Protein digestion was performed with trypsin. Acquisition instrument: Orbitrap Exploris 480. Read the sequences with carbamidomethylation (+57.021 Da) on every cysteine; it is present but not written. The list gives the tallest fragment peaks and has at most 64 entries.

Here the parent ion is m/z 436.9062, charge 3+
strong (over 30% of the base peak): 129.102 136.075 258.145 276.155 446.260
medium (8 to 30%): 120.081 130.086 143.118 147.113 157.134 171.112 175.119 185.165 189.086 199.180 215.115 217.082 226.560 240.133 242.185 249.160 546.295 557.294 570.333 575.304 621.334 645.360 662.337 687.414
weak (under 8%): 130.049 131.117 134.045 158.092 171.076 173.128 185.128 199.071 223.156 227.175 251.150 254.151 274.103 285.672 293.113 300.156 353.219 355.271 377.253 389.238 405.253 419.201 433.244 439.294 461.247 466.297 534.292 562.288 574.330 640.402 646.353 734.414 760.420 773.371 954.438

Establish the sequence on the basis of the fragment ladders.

In neutral form, the 3+ precursor at m/z 436.9062 has a mass of 1307.697 Da.

y series from the C-terminal end, starting value H2O + H+ (19.018):
y1 147.113: +128.095 = K
y2 276.155: +129.042 = E
y3 389.238: +113.083 = L/I
y4 446.260: +57.022 = G
y5 575.304: +129.044 = E
y6 662.337: +87.033 = S
y8 954.438: +292.101 = a gap that may be E + Y (this step gives no order)
Spacing between the final y ion and MH+: 354.27 = residues left unassigned

In the b series, reading runs from the N-terminus and begins at a proton (1.007):
b2 242.185: +241.178 = a gap that may be K + L/I (this step gives no order)
b3 355.271: +113.086 = L/I
b 734.414: +379.143 = residues left unassigned

These singly charged ions give only part of the sequence: (241.178 Da)L(292.101 Da)SEGLEK. Each L may be isoleucine.

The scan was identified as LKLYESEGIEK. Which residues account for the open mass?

LK accounts for the 241.178 gap (calc. 241.179).
YE accounts for the 292.101 gap (calc. 292.106).
Whole peptide: calculated 1307.697 Da, measured 1307.697.

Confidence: 99%
Peak labels:
- 147.113: y1
- 276.155: y2
- 389.238: y3
- 446.260: y4
- 575.304: y5
- 662.337: y6
- 954.438: y8
- 242.185: b2
- 355.271: b3
- 734.414: b6
- 129.102: y1-H2O
- 130.086: y1-NH3
- 258.145: y2-H2O
- 557.294: y5-H2O
- 773.371: y7-H2O
- 274.103: internal SEG
- 300.156: internal EGI
- 405.253: internal KLY
- 534.292: internal KLYE
- 136.075: Y immonium